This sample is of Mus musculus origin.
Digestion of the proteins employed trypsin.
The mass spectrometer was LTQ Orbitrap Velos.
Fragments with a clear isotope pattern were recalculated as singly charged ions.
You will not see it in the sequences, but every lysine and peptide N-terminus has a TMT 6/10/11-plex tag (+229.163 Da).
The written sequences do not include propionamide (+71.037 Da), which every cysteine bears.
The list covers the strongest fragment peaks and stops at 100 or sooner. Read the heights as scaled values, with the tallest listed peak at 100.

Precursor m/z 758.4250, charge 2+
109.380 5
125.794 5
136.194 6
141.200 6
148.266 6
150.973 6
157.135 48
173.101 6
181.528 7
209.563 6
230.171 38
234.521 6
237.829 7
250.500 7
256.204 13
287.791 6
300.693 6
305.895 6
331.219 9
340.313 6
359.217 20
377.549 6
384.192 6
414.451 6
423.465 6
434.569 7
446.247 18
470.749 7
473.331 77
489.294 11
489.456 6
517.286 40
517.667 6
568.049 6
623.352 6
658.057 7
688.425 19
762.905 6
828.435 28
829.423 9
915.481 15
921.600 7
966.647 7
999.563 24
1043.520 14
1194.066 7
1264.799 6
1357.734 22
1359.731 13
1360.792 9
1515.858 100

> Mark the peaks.
1515.86 (parent) | 473.33 (y(2)) | 517.29 (b(3)) | 230.17 (tag ion) | 828.44 (b(6)) | 999.56 (y(7)) | 359.22 (b(1)) | 688.43 (y(4)) | 446.25 (b(2)) | 1043.52 (b(8)) | 489.29 (a(3)) | 331.22 (a(1))

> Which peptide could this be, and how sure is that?
ESAPVN(deam)SQPK
How sure: confident

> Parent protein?
Breast carcinoma-amplified sequence 1 homolog (Bcas1, Q80YN3), residues 205 to 214.

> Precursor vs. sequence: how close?
Since the calculated m/z is 758.4246, the error works out to +0.5 ppm.

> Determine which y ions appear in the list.
y2, y4 and y7.

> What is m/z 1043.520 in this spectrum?
m/z 1043.520 is due to b(8), that is, the first 8 residues (ESAPVNSQ), charge 1+.